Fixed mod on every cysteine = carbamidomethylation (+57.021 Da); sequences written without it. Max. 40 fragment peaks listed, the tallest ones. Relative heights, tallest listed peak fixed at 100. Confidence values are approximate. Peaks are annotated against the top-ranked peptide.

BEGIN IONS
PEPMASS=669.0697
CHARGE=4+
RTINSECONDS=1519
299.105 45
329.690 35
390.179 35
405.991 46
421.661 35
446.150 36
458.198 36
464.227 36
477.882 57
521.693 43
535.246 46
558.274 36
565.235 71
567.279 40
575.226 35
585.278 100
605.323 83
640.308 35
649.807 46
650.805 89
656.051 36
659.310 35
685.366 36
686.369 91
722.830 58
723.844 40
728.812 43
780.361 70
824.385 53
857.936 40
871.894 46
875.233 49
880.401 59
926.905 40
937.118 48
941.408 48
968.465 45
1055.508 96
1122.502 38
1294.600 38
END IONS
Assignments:
605.323,y5
968.465,y8 +FTD
1055.508,y9 +S
585.278,y10^2 +N
722.830,y12^2 +FQ
880.401,y15^2 +NSN
685.366,b6
558.274,b10^2
640.308,y11-H2O^2
871.894,y15-NH3^2
390.179,int. NFQ
446.150,int. DQDS
What it could be:
1. WKVDGVTQNSNFQNSFTDQDSKK (confidence 0.90)
PTMs: none; Formula: C115H173N33O41; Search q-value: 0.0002; Protein's organism: Ovis aries; Observed mass: 2672.250 Da; Residues the ladder does not order: W1-V6, T7-Q8, N9-S10, F12-Q13, F16-D18, Q19-K23

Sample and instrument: Biological source: Ovis aries. Proteomic profiling of biodegradable small-diameter tissue-engineered vascular grafts explanted from the sheep carotid artery after long-term implantation, to find molecular signatures of graft remodelling or failure. Grafts are compared with intact contralateral carotid arteries from the same animals. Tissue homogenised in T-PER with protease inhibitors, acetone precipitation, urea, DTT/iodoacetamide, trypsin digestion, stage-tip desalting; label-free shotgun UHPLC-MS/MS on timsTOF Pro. Enzyme used for proteolysis: trypsin. Data acquired on timsTOF Pro.